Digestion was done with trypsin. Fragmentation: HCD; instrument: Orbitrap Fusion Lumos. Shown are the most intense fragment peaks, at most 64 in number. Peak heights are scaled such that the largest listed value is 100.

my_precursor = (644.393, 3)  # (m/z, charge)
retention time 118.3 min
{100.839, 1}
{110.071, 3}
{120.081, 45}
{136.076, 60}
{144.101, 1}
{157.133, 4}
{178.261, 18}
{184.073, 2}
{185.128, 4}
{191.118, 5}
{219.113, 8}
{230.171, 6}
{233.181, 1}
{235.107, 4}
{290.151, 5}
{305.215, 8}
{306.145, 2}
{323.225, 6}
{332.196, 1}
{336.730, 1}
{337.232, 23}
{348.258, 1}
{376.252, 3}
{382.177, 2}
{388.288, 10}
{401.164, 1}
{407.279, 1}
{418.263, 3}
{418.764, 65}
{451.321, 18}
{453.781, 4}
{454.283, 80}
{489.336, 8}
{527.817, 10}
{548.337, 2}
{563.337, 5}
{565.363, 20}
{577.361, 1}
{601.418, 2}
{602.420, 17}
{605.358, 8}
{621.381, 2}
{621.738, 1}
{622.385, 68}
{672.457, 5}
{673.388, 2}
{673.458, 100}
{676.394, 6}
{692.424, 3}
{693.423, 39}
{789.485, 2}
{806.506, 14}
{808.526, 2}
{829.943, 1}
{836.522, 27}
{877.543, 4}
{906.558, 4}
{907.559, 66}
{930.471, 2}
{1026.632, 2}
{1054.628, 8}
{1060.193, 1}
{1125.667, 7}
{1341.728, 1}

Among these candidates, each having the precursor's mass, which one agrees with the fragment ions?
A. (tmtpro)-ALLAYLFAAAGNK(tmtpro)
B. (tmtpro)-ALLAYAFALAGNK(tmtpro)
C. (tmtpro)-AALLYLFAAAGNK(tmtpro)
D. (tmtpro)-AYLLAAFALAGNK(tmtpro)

B

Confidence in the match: 0.99
Interpreted peaks:
- Imm-F, 120.081
- Imm-Y, 136.076
- internal-LA-CO, 157.133
- internal-LA, 185.128
- internal-AF-CO, 191.118
- internal-AF, 219.113
- internal-AY, 235.107
- internal-AFA, 290.151
- cleaved tag, 305.215
- internal-AYA, 306.145
- internal-FAL, 332.196
- a1, 348.258
- b1, 376.252
- internal-YAF, 382.177
- y1, 451.321
- b2, 489.336
- y2, 565.363
- b3, 602.420
- y3-NH3, 605.358
- y3, 622.385
- b4, 673.458
- y4-NH3, 676.394
- y4, 693.423
- y5-NH3, 789.485
- y5, 806.506
- a5, 808.526
- b5, 836.522
- y6, 877.543
- b6, 907.559
- a7, 1026.632
- b7, 1054.628
- b8, 1125.667